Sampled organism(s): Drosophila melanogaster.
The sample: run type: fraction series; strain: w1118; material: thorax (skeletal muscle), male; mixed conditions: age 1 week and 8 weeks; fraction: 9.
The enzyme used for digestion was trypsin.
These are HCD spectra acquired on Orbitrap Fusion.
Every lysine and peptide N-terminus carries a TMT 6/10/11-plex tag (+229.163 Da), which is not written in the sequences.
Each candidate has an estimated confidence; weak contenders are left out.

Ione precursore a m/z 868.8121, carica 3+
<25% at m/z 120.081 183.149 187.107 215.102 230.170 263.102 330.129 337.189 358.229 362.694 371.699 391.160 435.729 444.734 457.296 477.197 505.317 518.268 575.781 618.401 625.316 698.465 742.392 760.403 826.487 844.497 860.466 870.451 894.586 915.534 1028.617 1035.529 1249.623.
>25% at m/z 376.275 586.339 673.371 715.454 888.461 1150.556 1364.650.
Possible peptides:
#1 QVESSQFDVDLVLAEPLEK	99%
Modifications: only the fixed ones
Elemental formula: C111[13C]8H192N24[15N]2O38
Calculated monoisotopic mass: 2603.4100 Da
Matched intensity: 89%
Backbone bonds with an ion: 17 of 18
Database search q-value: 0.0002
From protein: 1-phosphatidylinositol 4,5-bisphosphate phosphodiesterase classes I and II (Plc21C, P25455)
Precursor neutral mass: 2603.414 Da
Explained peaks: [(120.08, "imm. F"), (187.11, "int DV-28"), (215.10, "int DV"), (230.17, "whole tag"), (263.10, "int FD"), (330.13, "int DVD"), (358.23, "b1"), (376.28, "y1"), (391.16, "int QFD"), (457.30, "b2"), (477.20, "int FDVD"), (505.32, "y2"), (586.34, "b3"), (618.40, "y3"), (673.37, "b4"), (715.45, "y4"), (742.39, "b5-18"), (760.40, "b5"), (826.49, "y5-18"), (844.50, "y5"), (860.47, "a6"), (870.45, "b6-18"), (888.46, "b6"), (915.53, "y6"), (1028.62, "y7"), (1035.53, "b7"), (1150.56, "b8"), (1249.62, "b9"), (1364.65, "b10")]